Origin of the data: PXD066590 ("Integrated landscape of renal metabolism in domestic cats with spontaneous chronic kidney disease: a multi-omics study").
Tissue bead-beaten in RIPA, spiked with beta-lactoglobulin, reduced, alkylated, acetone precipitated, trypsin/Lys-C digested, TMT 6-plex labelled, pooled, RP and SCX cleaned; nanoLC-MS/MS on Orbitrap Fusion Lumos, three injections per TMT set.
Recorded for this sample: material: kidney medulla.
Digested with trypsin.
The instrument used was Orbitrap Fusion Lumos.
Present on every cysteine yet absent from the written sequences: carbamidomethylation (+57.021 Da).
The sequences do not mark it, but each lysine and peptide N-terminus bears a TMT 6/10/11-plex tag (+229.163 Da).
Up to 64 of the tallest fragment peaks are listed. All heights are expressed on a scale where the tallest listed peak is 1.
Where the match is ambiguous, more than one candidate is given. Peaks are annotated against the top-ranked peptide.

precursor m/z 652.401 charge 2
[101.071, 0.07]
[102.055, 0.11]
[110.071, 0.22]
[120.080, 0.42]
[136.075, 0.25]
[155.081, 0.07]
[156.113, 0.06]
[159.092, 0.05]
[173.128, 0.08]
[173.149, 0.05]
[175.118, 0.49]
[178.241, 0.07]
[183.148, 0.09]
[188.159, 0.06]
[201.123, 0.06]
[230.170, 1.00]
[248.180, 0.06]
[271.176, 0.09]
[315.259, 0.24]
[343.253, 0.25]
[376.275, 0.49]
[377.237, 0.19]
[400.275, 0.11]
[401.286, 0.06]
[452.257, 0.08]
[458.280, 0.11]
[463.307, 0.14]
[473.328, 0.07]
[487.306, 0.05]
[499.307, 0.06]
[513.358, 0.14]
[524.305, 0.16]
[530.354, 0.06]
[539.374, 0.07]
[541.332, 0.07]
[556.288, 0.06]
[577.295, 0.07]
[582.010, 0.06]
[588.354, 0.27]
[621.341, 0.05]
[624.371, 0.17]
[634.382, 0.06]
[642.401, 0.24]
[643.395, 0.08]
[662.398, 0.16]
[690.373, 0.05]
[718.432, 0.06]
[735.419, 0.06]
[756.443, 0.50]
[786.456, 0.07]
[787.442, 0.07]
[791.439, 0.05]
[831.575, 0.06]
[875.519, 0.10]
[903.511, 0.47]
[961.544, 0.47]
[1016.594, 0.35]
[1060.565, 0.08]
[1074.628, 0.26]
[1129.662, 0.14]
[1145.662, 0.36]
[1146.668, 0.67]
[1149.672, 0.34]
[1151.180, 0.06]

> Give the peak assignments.
175.118  y1
401.286  y3
662.398  y5
791.439  y6
961.544  y8
343.253  b1
400.275  b2
513.358  b3
642.401  b4
756.443  b5
903.511  b6
1016.594  b7
271.176  y2-NH3
315.259  a1
875.519  a6
643.395  parent-H2O++
102.055  imm. E
120.080  imm. F
230.170  whole tag

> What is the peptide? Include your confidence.
IGLENFLLR (confidence 99%)

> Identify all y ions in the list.
y1, y3, y5, y6 and y8.